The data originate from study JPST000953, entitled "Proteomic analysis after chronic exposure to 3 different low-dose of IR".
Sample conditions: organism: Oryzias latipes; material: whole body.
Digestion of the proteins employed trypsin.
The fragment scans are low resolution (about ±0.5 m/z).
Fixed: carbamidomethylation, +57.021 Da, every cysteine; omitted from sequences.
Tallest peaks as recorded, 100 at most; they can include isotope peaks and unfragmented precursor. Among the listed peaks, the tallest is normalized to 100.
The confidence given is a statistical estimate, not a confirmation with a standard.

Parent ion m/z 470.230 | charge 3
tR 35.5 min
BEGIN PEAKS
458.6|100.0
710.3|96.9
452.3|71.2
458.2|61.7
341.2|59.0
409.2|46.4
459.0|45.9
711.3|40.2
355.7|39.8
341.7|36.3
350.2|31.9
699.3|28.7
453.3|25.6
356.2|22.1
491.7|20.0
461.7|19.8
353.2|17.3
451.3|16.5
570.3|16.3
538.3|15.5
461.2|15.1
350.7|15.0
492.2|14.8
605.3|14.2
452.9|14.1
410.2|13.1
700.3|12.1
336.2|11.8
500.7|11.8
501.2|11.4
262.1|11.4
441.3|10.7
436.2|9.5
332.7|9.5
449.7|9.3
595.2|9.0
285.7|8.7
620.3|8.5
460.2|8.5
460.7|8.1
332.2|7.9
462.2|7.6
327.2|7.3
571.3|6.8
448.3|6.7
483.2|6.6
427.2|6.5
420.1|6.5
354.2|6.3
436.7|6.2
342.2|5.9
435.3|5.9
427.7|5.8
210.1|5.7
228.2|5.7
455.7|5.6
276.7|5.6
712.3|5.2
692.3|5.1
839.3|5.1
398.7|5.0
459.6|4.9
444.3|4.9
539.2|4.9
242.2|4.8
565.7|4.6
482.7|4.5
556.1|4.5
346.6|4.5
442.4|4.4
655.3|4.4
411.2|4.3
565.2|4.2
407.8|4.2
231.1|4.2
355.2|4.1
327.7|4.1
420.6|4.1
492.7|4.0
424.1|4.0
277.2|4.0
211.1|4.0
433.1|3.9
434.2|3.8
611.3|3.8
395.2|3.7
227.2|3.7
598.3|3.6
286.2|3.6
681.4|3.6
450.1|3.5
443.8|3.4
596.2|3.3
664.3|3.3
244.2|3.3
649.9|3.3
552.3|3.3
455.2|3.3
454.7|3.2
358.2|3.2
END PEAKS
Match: ARLQTEN[Deamidated]GEFSR, probability 99%
Mods: deamidation on N7; Elemental formula: C58H93N19O22; Calculated mass: 1407.6743 Da; Intensity explained: 41%; Backbone bonds with an ion: 8 of 11; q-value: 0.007; Residues whose order the peaks leave open: A1-R2, Q4-T5, S11-R12
Marked peaks:
  210.1 b2-18
  228.2 b2
  262.1 y2
  285.7 b5^2+
  341.2 b3
  350.2 b6^2+
  355.7 y6^2+
  409.2 y3
  410.2 y3 iso1
  436.2 b8^2+
  451.3 b4-18
  461.7 y8-18^2+
  491.7 b9-18^2+
  500.7 b9^2+
  538.3 y4
  539.2 y4 iso1
  552.3 b5-18
  570.3 b5
  571.3 b5 iso1
  595.2 y5
  596.2 y5 iso1
  699.3 b6
  700.3 b6 iso1
  710.3 y6
  711.3 y6 iso1
  839.3 y7